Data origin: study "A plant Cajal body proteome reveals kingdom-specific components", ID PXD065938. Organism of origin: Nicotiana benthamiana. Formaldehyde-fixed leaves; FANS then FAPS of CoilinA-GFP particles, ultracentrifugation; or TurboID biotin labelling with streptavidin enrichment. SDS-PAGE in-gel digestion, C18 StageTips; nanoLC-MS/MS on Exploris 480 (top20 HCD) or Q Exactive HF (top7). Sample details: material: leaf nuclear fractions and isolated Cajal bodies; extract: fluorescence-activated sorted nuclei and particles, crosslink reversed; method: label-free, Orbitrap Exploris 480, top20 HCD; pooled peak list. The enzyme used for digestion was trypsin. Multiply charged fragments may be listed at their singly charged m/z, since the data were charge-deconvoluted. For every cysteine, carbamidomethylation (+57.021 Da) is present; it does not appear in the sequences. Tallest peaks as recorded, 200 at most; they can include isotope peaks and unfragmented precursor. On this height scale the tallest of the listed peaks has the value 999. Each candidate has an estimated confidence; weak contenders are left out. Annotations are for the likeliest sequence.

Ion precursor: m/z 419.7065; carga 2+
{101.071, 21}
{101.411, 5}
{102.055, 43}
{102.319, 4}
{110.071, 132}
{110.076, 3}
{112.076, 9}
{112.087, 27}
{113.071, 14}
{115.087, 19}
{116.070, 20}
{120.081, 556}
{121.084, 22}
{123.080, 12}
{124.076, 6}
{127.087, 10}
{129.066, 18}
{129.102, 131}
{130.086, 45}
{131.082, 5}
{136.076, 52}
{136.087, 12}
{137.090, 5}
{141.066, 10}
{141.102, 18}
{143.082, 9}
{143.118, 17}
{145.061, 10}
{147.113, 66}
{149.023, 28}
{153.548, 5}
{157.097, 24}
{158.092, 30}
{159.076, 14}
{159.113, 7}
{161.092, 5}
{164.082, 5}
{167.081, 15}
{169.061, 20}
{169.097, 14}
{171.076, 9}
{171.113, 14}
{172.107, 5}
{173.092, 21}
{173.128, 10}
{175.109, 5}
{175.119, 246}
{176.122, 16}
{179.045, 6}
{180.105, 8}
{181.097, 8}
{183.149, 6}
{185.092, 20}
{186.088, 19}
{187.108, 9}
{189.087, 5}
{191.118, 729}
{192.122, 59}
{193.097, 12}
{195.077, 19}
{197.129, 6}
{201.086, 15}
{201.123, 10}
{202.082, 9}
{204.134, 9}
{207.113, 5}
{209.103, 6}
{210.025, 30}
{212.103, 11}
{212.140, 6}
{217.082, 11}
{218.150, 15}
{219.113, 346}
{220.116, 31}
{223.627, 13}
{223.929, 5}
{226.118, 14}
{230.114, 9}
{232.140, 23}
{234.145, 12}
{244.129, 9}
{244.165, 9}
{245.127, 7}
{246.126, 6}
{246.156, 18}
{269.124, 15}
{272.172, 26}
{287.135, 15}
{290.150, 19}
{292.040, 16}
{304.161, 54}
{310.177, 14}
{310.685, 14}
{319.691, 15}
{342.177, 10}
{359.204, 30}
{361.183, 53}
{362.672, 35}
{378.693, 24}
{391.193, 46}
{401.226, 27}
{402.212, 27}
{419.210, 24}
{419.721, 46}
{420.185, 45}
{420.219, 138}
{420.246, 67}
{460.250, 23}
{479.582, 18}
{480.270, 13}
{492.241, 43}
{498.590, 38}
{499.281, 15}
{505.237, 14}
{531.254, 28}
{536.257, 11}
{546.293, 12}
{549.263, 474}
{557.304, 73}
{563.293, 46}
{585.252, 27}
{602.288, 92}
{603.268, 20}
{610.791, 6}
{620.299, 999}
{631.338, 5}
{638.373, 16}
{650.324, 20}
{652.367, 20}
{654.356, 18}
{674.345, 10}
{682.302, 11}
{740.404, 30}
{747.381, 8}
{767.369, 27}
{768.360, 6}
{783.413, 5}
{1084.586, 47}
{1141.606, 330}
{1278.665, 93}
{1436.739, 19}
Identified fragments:
ion	m/z
y1 +R	175.119
y2 +E	304.161
y3 +S	391.193
y4 +T	492.241
y5 +G	549.263
y6 +A	620.299
y7 +F	767.369
b2 +AF	219.113
b3 +A	290.150
y1-17	158.092
y2-17	287.135
y5-18	531.254
y6-18	602.288
y6-17	603.268
a2	191.118
int(AG-28)	101.071
int(AG)	129.066
int(GT-28)	131.082
int(GT-18)	141.066
int(GT)	159.076
int(TS-28)	161.092
int(TS-18)	171.076
int(TS)	189.087
int(AGT-18)	212.103
int(SE)	217.082
int(AGT)	230.114
Imm-E	102.055
Imm-R-17	112.087
Imm-F	120.081
Imm-F iso1	121.084
y1 iso1	176.122
a2 iso1	192.122
b2 iso1	220.116
Top hit: AFAGTSER (confidence 99%)
Error: +0.4 ppm | Explained intensity: 60% | Bonds covered: 7 of 7 | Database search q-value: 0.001 | Precursor neutral mass: 837.398 Da